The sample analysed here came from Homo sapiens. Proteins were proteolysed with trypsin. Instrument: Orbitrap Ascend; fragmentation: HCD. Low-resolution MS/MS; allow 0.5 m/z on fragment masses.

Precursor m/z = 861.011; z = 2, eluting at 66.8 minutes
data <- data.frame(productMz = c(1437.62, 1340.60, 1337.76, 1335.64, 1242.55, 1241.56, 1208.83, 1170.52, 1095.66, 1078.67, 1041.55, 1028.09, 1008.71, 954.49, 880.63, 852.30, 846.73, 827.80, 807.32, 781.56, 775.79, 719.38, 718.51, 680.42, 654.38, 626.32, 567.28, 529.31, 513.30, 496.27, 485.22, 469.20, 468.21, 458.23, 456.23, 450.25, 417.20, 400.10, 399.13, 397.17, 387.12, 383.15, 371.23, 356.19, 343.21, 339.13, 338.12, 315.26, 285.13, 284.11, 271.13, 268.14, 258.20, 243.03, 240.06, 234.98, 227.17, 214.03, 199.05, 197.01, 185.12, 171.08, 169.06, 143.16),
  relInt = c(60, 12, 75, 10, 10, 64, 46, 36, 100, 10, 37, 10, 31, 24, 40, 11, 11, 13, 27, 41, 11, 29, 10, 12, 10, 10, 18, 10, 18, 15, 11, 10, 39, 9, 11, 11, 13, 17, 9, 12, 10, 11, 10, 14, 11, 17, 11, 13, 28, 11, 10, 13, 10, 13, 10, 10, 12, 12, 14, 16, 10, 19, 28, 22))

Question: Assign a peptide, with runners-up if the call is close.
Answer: IGNVEISQVTIVGIIR[Label:13C(6)15N(4)]
Assignment confidence: 99%

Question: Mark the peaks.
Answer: y10 (1095.66); y12 (1337.76); y11 (1208.83); y7 (781.56); y8 (880.63); y4 (468.21); b10 (1041.55); y9 (1008.71); b3 (285.13); a2 (143.16); b2 (171.08); y5 (567.28); b5 (513.30); b5-NH3 (496.27); a4 (356.19); b3-NH3 (268.14); y6 (680.42); a5 (485.22); y4-H2O (450.25); prec-H2O^2+ (852.30); y10-NH3 (1078.67); b6 (626.32); y4 isotope (469.20); y1 (185.12)